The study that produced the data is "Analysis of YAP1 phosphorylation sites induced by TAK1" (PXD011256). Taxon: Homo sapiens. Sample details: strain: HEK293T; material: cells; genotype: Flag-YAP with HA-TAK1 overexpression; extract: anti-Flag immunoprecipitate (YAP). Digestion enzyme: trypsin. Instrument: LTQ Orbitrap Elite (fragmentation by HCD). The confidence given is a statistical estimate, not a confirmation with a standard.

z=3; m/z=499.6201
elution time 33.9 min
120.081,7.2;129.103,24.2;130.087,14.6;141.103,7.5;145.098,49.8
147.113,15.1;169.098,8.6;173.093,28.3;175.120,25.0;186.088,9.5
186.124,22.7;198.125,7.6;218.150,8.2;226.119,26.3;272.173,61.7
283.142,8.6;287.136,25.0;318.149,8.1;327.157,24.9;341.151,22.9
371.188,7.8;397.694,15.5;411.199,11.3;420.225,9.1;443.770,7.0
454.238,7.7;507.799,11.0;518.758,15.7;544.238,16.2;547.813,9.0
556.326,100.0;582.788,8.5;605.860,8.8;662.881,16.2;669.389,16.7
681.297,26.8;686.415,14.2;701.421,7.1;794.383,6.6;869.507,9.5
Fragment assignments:
a2	145.10
b2	173.09
y1	175.12
AN internal	186.09
PQ-CO internal	198.13
PQ internal	226.12
b3	287.14
y7++	443.77
y8++	507.80
y9-NH3++	547.81
y9++	556.33
y10++	605.86
y11++	662.88
y5-NH3	669.39
y5	686.42
y7-NH3	869.51
Top candidate: TANVPQTVPMR(me)LR - strong
Modifications: methylation on R11
Chemical formula: C64H113N21O18S
Calculated monoisotopic mass: 1495.8293 Da
Explained intensity: 50%
Bond coverage: 7 of 12
Organism: Homo sapiens
Order not shown by the fragments: T1-A2, T7-V8, P9-L12